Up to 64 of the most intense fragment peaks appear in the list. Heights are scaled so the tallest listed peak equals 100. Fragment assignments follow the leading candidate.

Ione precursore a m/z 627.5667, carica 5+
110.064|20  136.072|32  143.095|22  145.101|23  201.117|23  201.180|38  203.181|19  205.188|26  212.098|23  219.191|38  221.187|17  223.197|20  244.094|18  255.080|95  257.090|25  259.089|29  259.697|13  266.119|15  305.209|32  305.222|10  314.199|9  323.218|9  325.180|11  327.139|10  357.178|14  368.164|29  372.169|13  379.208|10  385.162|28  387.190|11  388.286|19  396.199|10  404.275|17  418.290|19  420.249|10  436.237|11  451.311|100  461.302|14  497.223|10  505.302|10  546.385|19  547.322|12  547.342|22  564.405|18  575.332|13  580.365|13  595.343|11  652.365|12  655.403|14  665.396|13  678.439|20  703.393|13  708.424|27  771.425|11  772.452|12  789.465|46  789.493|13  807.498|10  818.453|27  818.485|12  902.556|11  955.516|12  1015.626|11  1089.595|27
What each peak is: 451.311 -> y1 | 789.465 -> b4 | 305.209 -> tag ion | 678.439 -> y3 | 546.385 -> b2 | 564.405 -> y2 | 575.332 -> y7^2 | 772.452 -> b4-NH3 | 652.365 -> y9^2 | 902.556 -> b5 | 1015.626 -> b6 | 379.208 -> internal IHQ | 807.498 -> y4
Proposed peptide: K(+304.21)LQDILPNIIHQLGPDNLENLK(+304.21) (confidence 80%) or (+304.21)-KLQDILPNIIHQLGPDNLENLK(+304.21) (confidence 5%)
Too few site-determining ions to place the modification firmly.

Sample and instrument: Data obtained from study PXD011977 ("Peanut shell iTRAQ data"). The sample comes from Arachis hypogaea. Conditions of this sample: run type: fraction series; material: shell; extract: high-pH reversed-phase peptide fraction; itraq channels: mixed treatment conditions. Cleavage enzyme: trypsin. The mass spectrometer was TripleTOF 5600.